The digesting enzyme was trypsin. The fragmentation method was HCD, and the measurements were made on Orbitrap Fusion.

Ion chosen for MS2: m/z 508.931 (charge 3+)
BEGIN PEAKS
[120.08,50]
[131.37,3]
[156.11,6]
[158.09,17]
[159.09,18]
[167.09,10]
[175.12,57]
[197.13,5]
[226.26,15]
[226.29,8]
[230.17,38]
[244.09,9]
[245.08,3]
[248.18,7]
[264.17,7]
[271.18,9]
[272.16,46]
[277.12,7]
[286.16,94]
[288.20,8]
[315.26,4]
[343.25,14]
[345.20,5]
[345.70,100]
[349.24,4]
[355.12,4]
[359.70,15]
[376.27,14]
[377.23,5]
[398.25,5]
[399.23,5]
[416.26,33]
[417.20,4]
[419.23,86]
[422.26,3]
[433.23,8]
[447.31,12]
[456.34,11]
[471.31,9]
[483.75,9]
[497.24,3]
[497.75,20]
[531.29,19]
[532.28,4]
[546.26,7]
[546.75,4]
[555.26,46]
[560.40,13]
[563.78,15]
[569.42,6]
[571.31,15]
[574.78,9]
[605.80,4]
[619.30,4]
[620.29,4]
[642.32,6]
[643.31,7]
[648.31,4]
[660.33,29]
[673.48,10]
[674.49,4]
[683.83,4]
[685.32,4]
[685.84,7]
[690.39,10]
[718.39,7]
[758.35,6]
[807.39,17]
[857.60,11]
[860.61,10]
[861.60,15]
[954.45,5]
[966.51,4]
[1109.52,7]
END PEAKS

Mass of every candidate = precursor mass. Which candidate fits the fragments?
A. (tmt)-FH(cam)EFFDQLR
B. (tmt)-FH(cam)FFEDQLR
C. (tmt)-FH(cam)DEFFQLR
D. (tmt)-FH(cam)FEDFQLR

B. The counts of b and y ions that match are 12 for A, 17 for B, 10 for C and 13 for D.

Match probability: 90%
Fragment ions: 120.08 immonium F, 158.09 y1-NH3, 175.12 y1, 230.17 whole tag, 244.09 int(DQ), 245.08 int(ED), 271.18 y2-NH3, 277.12 int(FE), 286.16 b2(2+), 288.20 y2, 349.24 a1, 359.70 b3(2+), 377.23 b1, 398.25 y3-H2O, 399.23 y3-NH3, 416.26 y3, 433.23 b4(2+), 497.75 b5(2+), 531.29 y4, 546.26 b6-H2O(2+), 555.26 b6(2+), 571.31 b2, 574.78 y8(2+), 619.30 b7(2+), 642.32 y5-H2O, 660.33 y5, 690.39 a3, 718.39 b3, 807.39 y6, 1109.52 b6